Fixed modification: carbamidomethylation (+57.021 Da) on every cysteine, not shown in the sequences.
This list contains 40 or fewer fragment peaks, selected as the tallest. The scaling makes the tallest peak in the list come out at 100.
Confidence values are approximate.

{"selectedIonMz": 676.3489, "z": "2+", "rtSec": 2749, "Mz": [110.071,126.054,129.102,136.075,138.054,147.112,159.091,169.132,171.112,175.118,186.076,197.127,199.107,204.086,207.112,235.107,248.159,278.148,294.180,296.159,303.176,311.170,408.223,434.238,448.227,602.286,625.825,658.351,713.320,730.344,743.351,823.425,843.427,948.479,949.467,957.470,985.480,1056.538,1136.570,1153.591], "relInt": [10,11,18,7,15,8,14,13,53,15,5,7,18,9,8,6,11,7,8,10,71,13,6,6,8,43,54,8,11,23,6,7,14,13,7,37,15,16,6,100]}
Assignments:
mz,ion
169.132,int. PV-CO
171.112,a2
175.118,y1
197.127,int. PV
199.107,b2
278.148,b3-H2O
294.180,int. PPV
296.159,b3
303.176,y2
311.170,int. PVN
408.223,int. PPVN
602.286,y5
625.825,y11++
713.320,y6-NH3
730.344,y6
843.427,y7
957.470,y8
1056.538,y9
1136.570,y10-NH3
1153.591,y10
Peptide: TPPVNIQPSDQR (prob. 99%)
Modified residues: none
Backbone bonds with an ion: 9 of 11
Stretches of unproven order: P8-D10

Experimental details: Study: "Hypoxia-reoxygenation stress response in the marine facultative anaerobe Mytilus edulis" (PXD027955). Origin (species): Mytilus edulis. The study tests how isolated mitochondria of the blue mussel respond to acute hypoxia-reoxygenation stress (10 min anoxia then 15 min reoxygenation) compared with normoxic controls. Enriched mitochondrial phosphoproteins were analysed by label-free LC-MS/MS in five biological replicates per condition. Recorded for this sample: material: digestive gland mitochondria; extract: phosphoprotein enrichment; treatment: hypoxia-reoxygenation (10 min anoxia, 15 min reoxygenation). The peptides result from digestion with trypsin. Analysis was carried out on Q Exactive.